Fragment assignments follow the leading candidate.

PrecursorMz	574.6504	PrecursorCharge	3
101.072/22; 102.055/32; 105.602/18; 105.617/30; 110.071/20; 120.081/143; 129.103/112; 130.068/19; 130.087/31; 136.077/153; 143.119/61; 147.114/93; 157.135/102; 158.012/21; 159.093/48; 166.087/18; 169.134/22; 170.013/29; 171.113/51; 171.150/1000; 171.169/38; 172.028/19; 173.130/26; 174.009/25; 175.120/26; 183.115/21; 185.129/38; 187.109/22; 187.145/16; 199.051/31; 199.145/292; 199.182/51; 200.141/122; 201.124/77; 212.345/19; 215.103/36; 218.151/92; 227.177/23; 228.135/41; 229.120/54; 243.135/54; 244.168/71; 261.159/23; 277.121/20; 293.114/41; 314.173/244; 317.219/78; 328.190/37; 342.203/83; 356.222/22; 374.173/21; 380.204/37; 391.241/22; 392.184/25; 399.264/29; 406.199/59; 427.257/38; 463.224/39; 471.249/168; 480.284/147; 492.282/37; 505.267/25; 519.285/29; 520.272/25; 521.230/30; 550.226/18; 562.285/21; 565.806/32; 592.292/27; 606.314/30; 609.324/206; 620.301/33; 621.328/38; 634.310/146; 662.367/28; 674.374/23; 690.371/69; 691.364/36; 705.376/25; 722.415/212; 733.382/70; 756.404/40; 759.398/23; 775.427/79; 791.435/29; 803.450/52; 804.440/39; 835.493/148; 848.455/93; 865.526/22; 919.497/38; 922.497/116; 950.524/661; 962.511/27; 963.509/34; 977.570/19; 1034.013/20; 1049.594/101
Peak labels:
ion	m/z
y1 +K	147.114
y2 +P	244.168
y3 +F	391.241
y4 +T	492.282
y5 +E	621.328
y7 +GL	791.435
y8 +G	848.455
y9 +A	919.497
b4	520.272
b6 +LG	690.371
b7 +L	803.450
y1-H2O	129.103
y1-NH3	130.087
imm(E)	102.055
imm(F)	120.081
imm(Y)	136.077
Candidate peptides:
  KYPMLGLAGGLETFPK: 90%
Modifications: none; Elemental formula: C81H128N18O21S; Theoretical neutral mass: 1720.9222 Da; Explained intensity: 15%; Bonds covered: 10 of 15; Source protein: Protoporphyrinogen oxidase (HEM14, P40012); Residues: 265-280; Observed mass: 1720.929 Da; Residues the ladder does not order: K1-M4, L5-G6, G10-L11

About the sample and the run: The material is from Saccharomyces cerevisiae. Experimental condition: material: mitochondria; genotype: wild type; method: Orbitrap Exploris 480, DDA positive mode. The digest was prepared with trypsin. MS2 fragmentation method: HCD.